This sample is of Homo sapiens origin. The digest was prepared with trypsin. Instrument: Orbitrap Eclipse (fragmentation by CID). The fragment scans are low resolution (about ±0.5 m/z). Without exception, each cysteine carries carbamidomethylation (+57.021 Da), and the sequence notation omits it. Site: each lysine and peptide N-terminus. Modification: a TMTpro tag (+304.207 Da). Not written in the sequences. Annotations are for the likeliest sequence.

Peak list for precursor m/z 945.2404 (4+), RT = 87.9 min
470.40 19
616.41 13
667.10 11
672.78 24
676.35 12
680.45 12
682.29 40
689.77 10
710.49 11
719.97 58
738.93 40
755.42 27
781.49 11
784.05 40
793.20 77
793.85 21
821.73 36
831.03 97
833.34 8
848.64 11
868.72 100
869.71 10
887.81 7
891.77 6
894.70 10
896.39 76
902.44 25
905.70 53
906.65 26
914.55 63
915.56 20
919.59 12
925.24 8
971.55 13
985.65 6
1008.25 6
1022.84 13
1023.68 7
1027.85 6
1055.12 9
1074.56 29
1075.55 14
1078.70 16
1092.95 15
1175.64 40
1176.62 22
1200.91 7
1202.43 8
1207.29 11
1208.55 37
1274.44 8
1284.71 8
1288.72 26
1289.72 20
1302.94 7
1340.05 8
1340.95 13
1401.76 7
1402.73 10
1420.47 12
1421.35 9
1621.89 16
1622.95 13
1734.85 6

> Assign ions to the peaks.
* 831.03 = b15+++
* 793.20 = b14+++
* 914.55 = y9
* 905.70 = b9++
* 1175.64 = y11
* 738.93 = b13+++
* 1074.56 = y10
* 755.42 = b7++
* 1288.72 = y12
* 902.44 = b17+++
* 1176.62 = y11 isotope
* 915.56 = y9 isotope
* 1289.72 = y12 isotope
* 470.40 = b3++
* 1621.89 = y15
* 1092.95 = b22+++
* 1075.55 = y10 isotope
* 1022.84 = b11++
* 1622.95 = y15 isotope
* 616.41 = y6
* 1420.47 = y24++
* 848.64 = b8++
* 1055.12 = b21+++
* 1274.44 = y22++
* 1200.91 = y21++
* 1401.76 = y13
* 1734.85 = y16

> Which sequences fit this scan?
SKDYEFMWNPHLGYILTCPSNLGTGLR
P(correct): 0.99

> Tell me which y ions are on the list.
y6, y9, y10, y11, y12, y13, y15, y16, y21, y22 and y24.